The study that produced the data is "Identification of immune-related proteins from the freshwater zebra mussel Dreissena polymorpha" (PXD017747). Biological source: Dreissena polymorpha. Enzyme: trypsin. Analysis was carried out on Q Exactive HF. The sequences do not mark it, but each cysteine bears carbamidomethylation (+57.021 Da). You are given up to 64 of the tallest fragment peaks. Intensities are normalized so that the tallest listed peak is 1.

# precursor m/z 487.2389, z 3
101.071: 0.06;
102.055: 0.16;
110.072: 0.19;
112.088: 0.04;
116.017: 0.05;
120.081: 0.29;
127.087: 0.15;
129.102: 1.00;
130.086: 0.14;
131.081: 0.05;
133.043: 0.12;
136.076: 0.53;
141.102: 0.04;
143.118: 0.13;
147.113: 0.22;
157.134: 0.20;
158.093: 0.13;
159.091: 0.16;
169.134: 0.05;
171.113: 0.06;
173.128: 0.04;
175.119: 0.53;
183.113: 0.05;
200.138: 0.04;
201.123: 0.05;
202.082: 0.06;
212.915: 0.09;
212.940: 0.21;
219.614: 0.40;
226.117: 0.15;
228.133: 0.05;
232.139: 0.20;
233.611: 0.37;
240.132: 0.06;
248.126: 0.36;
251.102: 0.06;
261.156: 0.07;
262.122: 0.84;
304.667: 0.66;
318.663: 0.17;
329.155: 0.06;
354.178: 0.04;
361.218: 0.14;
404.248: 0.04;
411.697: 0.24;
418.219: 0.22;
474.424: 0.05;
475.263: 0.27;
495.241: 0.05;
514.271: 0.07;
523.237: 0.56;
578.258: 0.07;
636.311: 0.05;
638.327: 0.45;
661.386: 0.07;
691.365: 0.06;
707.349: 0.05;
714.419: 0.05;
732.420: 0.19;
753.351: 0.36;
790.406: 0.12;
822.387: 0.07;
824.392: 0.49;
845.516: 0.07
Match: GRDHGLADYNSVR (confidence 99%)
Mods: none
Elemental formula: C60H94N22O21
Calculated mass: 1458.6964 Da
Explained intensity: 49%
From protein: NAD(P)H oxidase (H2O2-forming) (DPMN_117365, A0A9D4KQH8)
Species: Dreissena polymorpha
Precursor neutral mass: 1458.695 Da
Order not fixed by the main ion series: G1-D3, S11-V12
Fragment assignments: 175.119: y1 | 361.218: y3 | 475.263: y4 | 638.327: y5 | 753.351: y6 | 824.392: y7 | 329.155: b3 | 233.611: b4 2+ | 523.237: b5 | 262.122: b5 2+ | 636.311: b6 | 318.663: b6 2+ | 707.349: b7 | 354.178: b7 2+ | 822.387: b8 | 411.697: b8 2+ | 158.093: y1-NH3 | 495.241: a5 | 143.118: int. GL-CO | 171.113: int. GL | 202.082: int. NS | 110.072: imm(H) | 112.088: imm(R-NH3) | 136.076: imm(Y)